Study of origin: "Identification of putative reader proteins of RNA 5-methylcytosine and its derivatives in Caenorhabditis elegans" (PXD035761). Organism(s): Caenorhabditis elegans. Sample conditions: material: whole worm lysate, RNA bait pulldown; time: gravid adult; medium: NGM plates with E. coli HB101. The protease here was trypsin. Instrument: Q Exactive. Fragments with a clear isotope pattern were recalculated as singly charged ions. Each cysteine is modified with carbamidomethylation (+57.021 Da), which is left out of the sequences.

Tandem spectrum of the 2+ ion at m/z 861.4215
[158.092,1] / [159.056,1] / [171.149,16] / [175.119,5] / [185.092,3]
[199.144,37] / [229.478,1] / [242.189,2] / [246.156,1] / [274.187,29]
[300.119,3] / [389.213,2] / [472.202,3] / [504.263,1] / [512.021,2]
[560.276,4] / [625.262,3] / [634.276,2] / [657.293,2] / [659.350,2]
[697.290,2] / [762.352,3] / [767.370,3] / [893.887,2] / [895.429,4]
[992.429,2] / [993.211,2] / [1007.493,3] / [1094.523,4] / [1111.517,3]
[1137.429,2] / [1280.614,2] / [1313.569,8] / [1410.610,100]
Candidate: VVIPSDSEQNTYDVR
ID confidence: near certain
PTMs: none | Molecular formula: C73H116N20O28 | Calculated monoisotopic mass: 1720.8268 Da | Cleavages seen: 9 of 14 | Protein match: Acetyl-CoA carboxylase (pod-2, H2L0M0) | Cleavage: one end was not made by the enzyme
Marked peaks: y1-17 (158.092), a2 (171.149), y1 (175.119), int. PS (185.092), b2 (199.144), y2 (274.187), int. PSD (300.119), y3 (389.213), y11^2 (657.293), y12-17^2 (697.290), y13^2 (762.352), y6 (767.370), y7 (895.429), y9 (1111.517), y11 (1313.569), y12 (1410.610)